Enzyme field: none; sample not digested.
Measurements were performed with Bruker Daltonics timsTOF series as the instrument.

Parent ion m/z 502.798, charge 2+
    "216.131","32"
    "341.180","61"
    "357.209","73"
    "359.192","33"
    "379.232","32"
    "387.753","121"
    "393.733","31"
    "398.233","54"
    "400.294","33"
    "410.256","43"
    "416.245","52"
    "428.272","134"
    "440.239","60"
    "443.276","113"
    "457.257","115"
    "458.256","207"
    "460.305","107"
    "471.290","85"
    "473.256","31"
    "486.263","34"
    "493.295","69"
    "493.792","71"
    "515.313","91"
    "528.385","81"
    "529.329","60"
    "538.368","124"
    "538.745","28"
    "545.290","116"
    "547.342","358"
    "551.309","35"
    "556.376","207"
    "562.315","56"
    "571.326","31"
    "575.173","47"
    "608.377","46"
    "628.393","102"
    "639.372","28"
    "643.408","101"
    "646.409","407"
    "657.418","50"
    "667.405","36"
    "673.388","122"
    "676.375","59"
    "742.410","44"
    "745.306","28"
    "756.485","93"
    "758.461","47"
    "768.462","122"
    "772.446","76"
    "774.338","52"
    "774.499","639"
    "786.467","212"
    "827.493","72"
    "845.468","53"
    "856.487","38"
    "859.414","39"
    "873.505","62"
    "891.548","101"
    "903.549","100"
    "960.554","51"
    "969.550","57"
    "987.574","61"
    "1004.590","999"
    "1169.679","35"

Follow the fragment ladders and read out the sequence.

Converting the precursor at m/z 502.798 (2+) to neutral mass gives 1003.581 Da.

y series read C-terminus first; origin at water plus a proton (19.018):
y? 460.305: +441.287 = a stretch that the mass alone does not identify
y? 547.342: +87.037 = S
y? 646.409: +99.067 = V
y? 774.499: +128.090 = K
y? 903.549: +129.050 = E
From the final y ion to the whole peptide (MH+): 101.04 = T

b ladder, read from the N-terminal end, beginning with a proton (1.007):
b? 359.192: +358.185 = a stretch that the mass alone does not identify
b? 458.256: +99.064 = V
b? 545.290: +87.034 = S
b? 673.388: +128.098 = K
b? 786.467: +113.079 = L/I
b? 873.505: +87.038 = S
From the final b ion to the whole peptide (MH+ minus water): 113.07 = L/I

Spectrum assigned to TEKVSKISL (calc. 1003.591 Da). The masses do not tell L from I, so that choice is not read from the ladders.

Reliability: secure, 99%
Peak assignments: 216.131 is int SK, 341.180 is b3-H2O, 357.209 is int EKV, 359.192 is b3, 379.232 is y7-NH3²⁺, 387.753 is y7²⁺, 393.733 is b7²⁺, 416.245 is int SKIS, 440.239 is b4-H2O, 443.276 is y4-NH3, 458.256 is b4, 460.305 is y4, 493.792 is precursor-H2O²⁺, 529.329 is y5-H2O, 545.290 is b5, 547.342 is y5, 628.393 is y6-H2O, 646.409 is y6, 673.388 is b6, 756.485 is y7-H2O, 768.462 is b7-H2O, 774.499 is y7, 786.467 is b7, 856.487 is b8-NH3, 873.505 is b8, 903.549 is y8, 1004.590 is precursor